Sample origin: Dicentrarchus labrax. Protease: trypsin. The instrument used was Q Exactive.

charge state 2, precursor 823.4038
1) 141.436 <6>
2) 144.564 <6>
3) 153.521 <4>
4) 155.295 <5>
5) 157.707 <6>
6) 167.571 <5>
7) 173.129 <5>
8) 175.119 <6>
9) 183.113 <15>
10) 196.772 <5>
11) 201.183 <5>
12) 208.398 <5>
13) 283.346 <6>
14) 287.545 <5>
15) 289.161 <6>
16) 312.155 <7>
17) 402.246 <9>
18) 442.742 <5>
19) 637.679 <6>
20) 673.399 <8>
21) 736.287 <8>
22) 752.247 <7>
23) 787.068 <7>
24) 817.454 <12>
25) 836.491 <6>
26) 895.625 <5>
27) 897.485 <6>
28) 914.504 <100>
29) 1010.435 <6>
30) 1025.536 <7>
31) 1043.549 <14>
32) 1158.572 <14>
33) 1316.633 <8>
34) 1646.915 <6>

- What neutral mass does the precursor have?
  The m/z less the proton mass (1.00728), all multiplied by 2, is 1644.793 Da.

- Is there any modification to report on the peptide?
  No.

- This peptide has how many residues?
  It has 16 residues.

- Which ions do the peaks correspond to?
  175.119 (y1), 289.161 (y2), 402.246 (y3), 673.399 (y6), 817.454 (y8), 914.504 (y9), 1043.549 (y10), 1158.572 (y11), 1316.633 (y13), 897.485 (y9-NH3), 1025.536 (y10-H2O), 183.113 (b2-H2O), 312.155 (b3-H2O), 173.129 (a2)

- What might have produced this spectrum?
  VTEGTDEPGSGTLLNR
Chance of being right: 0.99